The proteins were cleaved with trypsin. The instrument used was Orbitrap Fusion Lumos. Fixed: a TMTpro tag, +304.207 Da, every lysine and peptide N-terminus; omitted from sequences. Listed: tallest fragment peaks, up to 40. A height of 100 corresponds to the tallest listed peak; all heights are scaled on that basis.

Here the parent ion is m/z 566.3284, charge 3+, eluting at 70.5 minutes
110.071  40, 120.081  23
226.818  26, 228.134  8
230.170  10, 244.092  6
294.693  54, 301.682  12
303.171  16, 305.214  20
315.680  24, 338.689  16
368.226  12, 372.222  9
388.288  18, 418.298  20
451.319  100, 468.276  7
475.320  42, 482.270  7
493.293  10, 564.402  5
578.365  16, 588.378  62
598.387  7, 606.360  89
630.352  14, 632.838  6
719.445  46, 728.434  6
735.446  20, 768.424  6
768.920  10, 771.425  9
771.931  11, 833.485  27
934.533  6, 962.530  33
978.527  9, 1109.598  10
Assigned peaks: 451.319: y(1), 588.378: y(2), 294.693: y(2)(2+), 735.446: y(3), 368.226: y(3)(2+), 978.527: y(5), 418.298: b(1), 475.320: b(2), 606.360: b(3), 719.445: b(4), 833.485: b(5), 962.530: b(6), 1109.598: b(7), 578.365: a(3), 934.533: a(6), 228.134: int. IN, 244.092: int. NE, 110.071: Imm-H, 120.081: Imm-F, 305.214: cleaved tag
Peptide call: LGMINEFHK
Match probability: 99%
Modifications: only the fixed ones | Elemental formula: C65[13C]14H127N15[15N]4O19S | Error: +0.4 ppm | Precursor neutral mass: 1695.963 Da